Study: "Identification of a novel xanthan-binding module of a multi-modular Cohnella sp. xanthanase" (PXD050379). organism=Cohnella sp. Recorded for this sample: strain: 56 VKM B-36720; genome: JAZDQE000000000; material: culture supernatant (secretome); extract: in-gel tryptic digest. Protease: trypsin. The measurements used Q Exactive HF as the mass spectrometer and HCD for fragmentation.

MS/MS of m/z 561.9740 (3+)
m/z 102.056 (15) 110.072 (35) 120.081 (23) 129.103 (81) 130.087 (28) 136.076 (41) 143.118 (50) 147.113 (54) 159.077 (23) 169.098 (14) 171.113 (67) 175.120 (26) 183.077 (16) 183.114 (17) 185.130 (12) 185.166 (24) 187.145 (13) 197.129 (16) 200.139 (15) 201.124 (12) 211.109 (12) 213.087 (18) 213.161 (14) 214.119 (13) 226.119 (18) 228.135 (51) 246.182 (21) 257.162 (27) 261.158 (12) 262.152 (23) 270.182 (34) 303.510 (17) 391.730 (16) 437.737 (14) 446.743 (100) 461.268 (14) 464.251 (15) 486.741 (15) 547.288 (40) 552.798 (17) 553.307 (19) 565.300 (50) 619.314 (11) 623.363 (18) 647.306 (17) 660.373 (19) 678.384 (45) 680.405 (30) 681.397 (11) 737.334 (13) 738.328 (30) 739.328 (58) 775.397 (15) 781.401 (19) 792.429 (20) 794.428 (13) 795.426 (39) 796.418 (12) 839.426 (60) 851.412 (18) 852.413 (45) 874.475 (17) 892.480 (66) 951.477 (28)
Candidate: KATYTLNPDGTYLVK (99%)
Molecular formula: C77H122N18O24
Calculated mass: 1682.8879 Da
Matched intensity: 43%
Bonds covered: 9 of 14
Protein match: ATPase (KB449_04700, A0ABT6TBP3)
Location: 89-103
Order not fixed by the main ion series: K1-A2, T3-Y4, G10-L13
Ion assignments:
y8++ 446.743
y1-H2O 129.103
y8 892.480
y1 147.113
b5 565.300
b6 678.384
imm Y 136.076
b5-H2O 547.288
y7 795.426
y6 680.405
y1-NH3 130.087
y2 246.182
b7 792.429
b6-H2O 660.373
b2-NH3 183.114
y8-H2O 874.475
internal PDGTYL 647.306
b7-NH3 775.397
b2 200.139
b4 464.251
y8-H2O++ 437.737